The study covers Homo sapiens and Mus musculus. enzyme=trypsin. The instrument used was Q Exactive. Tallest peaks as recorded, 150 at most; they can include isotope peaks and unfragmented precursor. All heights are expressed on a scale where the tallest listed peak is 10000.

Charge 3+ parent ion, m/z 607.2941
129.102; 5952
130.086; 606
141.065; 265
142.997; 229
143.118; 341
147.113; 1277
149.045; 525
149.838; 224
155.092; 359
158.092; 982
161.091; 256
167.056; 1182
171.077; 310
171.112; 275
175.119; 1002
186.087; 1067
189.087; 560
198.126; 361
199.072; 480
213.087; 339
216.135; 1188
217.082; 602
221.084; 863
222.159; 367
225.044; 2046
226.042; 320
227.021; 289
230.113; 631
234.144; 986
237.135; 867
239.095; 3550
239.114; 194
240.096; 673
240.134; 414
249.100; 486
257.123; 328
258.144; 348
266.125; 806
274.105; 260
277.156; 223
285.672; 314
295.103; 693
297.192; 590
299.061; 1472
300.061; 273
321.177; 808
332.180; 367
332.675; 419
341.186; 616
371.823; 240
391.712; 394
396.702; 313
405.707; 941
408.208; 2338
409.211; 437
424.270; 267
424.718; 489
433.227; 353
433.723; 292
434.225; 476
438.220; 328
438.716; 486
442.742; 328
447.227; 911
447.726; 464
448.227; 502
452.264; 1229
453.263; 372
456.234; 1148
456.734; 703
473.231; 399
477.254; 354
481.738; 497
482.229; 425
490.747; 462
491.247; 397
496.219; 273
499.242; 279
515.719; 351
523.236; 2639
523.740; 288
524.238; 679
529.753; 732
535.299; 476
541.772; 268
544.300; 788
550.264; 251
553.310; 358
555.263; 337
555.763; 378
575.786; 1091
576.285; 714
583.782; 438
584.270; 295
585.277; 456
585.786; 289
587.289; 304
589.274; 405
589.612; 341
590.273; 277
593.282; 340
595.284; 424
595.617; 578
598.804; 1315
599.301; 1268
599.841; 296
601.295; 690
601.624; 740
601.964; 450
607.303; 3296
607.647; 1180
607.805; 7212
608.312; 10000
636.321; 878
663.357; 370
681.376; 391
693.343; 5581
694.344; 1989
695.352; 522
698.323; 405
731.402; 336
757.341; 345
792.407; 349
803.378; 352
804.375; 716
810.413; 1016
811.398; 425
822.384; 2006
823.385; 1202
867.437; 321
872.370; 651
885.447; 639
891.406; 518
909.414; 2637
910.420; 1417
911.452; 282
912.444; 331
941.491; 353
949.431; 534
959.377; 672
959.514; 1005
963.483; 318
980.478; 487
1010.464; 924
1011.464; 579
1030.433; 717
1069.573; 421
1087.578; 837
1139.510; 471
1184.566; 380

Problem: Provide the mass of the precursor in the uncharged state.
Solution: First m/z − 1.00728, then × 3: 1818.860 Da.

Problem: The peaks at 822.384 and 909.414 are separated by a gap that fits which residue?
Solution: The gap equals 87.030 and corresponds to serine (S), which has a residue mass of 87.032.

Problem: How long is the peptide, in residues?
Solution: A total of 17 residues.

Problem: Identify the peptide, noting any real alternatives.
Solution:
- SKVHTQETSEGLDSSSK - firm, 99%

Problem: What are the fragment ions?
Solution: 129.102 [y1-H2O+] | 693.343 [y7+] | 523.236 [y5+] | 909.414 [y9+] | 408.208 [y4+] | 822.384 [y8+] | 694.344 [y7+ M+1] | 910.420 [y9+ M+1] | 147.113 [y1+] | 452.264 [b4+] | 823.385 [y8+ M+1] | 216.135 [b2+] | 456.234 [b8++] | 810.413 [b7+] | 234.144 [y2+] | 405.707 [b7++] | 1010.464 [y10+] | 447.227 [b8-H2O++] | 636.321 [y6+] | 237.135 [internal VH] | 321.177 [y3+] | 601.624 [prec-H2O+++ M+1] | 804.375 [y8-H2O+] | 456.734 [b8++ M+1] | 601.295 [prec-H2O+++] | 524.238 [y5+ M+1] | 230.113 [internal TQ] | 341.186 [b6++] | 130.086 [y1-NH3+] | 217.082 [internal SE] | 297.192 [b3-H2O+] | 1011.464 [y10+ M+1] | 189.087 [internal TS] | 695.352 [y7+ M+2] | 891.406 [y9-H2O+] | 448.227 [b8-H2O++ M+2] | 980.478 [b9-H2O+] | 199.072 [internal SE-H2O] | 535.299 [b5-H2O+] | 1139.510 [y11+] | 447.726 [b8-H2O++ M+1] | 490.747 [b9-H2O++] | 601.964 [prec-H2O+++ M+2] | 583.782 [b11-H2O++] | 409.211 [y4+ M+1] | 332.675 [b6-NH3++] | 698.323 [b13-NH3++] | 491.247 [b9-H2O++ M+1] | 681.376 [b6+] | 1184.566 [b11+] | 555.763 [b10-NH3++] | 453.263 [b4+ M+1] | 663.357 [b6-H2O+] | 332.180 [b6-H2O++] | 198.126 [b2-H2O+] | 553.310 [b5+] | 792.407 [b7-H2O+] | 143.118 [internal GL-CO] | 555.263 [b10-H2O++] | 396.702 [b7-H2O++] | 171.077 [internal TS-H2O] | 584.270 [b11-NH3++] | 911.452 [b8+] | 171.112 [internal GL] | 496.219 [internal HTQE] | 424.270 [a4+] | 274.105 [internal SEG] | 161.091 [y3++] | 277.156 [b5++] | 239.114 [internal HT]

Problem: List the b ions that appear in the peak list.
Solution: b2, b4, b5, b6, b7, b8 and b11.